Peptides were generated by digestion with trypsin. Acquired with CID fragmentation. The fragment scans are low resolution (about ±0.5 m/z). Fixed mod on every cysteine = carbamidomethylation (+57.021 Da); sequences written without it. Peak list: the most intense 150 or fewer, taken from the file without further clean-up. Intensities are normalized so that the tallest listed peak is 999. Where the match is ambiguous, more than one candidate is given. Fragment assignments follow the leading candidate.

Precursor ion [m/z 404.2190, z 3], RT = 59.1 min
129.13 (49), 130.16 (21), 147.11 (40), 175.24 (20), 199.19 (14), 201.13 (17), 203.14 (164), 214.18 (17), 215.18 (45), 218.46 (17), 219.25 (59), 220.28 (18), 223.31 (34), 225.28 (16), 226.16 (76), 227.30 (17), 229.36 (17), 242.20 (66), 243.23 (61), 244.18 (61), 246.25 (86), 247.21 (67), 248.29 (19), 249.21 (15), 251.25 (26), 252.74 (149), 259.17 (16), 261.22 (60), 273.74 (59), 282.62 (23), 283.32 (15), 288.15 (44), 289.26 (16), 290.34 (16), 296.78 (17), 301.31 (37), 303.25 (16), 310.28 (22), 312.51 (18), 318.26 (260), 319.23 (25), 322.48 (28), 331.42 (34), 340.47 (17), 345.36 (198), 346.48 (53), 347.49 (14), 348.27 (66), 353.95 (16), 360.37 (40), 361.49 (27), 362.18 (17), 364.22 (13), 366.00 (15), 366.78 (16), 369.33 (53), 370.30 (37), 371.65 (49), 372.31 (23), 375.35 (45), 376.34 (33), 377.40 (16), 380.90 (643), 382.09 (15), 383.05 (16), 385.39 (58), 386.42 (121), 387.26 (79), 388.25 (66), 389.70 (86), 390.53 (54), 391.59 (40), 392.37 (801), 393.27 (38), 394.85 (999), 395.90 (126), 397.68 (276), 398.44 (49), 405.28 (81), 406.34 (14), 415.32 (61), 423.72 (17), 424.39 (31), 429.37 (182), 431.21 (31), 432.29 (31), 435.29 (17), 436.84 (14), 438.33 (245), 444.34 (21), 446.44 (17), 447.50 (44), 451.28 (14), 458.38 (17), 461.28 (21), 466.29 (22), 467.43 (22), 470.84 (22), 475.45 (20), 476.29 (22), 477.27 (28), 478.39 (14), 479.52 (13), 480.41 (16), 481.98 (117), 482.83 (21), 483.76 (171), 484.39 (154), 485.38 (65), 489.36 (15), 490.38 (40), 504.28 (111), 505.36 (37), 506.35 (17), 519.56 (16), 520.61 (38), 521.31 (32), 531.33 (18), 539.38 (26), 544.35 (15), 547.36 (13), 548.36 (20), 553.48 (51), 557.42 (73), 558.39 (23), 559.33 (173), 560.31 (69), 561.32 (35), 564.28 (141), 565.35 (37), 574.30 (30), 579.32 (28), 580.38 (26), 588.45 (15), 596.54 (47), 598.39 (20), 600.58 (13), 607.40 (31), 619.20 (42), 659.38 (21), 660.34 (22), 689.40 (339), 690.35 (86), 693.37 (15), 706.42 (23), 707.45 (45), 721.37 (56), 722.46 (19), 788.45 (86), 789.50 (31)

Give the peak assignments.
147.11: y1 +K, 261.22: y2 +N, 318.26: y3 +G, 203.14: y4(2+) +S, 504.28: y5 +V, 252.74: y5(2+), 707.45: b6, 689.40: b6-H2O, 345.36: b6-H2O(2+), 788.45: b7-H2O, 394.85: b7-H2O(2+), 438.33: b8-H2O(2+), 505.36: y5+i, 690.35: b6-H2O+i, 789.50: b7-H2O+i

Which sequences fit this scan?
ELHVLDVSGNK, probability 99%

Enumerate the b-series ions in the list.
b6.